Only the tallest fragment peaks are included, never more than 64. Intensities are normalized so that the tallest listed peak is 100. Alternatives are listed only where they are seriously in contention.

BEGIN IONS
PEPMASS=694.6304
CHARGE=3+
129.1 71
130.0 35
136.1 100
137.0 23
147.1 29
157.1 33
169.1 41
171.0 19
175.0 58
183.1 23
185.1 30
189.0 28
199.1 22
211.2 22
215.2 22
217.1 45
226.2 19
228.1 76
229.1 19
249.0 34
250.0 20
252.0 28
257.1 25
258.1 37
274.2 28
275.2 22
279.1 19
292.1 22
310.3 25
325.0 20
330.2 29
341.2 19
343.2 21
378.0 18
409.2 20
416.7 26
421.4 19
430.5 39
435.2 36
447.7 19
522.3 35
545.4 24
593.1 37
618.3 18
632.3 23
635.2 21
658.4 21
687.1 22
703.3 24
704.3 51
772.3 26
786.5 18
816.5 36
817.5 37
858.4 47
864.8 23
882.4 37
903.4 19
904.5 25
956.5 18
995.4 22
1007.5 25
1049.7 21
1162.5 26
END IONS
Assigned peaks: 147.1 [y1 +K]; 275.2 [y2 +Q]; 435.2 [y3 +C(+57.02)]; 522.3 [y4 +S]; 882.4 [y7 +C(+57.02)EA]; 995.4 [y8 +L]; 217.1 [b2 +SE]; 903.4 [b8]; 904.5 [b16 2+]; 129.1 [y1-H2O]; 1162.5 [y10-NH3]; 199.1 [b2-H2O]; 632.3 [a6]
Assignment: SEVNDDQDAILC(+57.02)EASC(+57.02)QK (99%)
Mods: carbamidomethylation on C12 and carbamidomethylation on C16; Elemental formula: C81H132N24O36S2; Theoretical neutral mass: 2080.8677 Da; Mass error: +0.8 ppm; Share of listed intensity explained: 22%; Bonds covered: 8 of 17; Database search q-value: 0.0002; Protein match: Pygopus 2 (Pygo2, F7FJP2); Protein positions: 334-351; Protein's organism: Rattus norvegicus; Residues whose order the peaks leave open: S1-E2, V3-D8, A9-I10, C12-A14

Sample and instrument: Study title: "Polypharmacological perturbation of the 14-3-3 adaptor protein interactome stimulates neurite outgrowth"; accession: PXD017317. Organism of origin: Rattus norvegicus. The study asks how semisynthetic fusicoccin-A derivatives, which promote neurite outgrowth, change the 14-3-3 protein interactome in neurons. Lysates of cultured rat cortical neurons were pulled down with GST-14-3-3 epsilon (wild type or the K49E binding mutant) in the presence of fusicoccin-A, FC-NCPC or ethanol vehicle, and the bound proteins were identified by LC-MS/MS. Sample conditions: material: cortical neuron lysate; time: 7 days in vitro; extract: GST-14-3-3 epsilon pull-down. The peptides come from proteins digested with trypsin. MS instrument: Orbitrap Fusion. The fragment scans are low resolution (about ±0.5 m/z).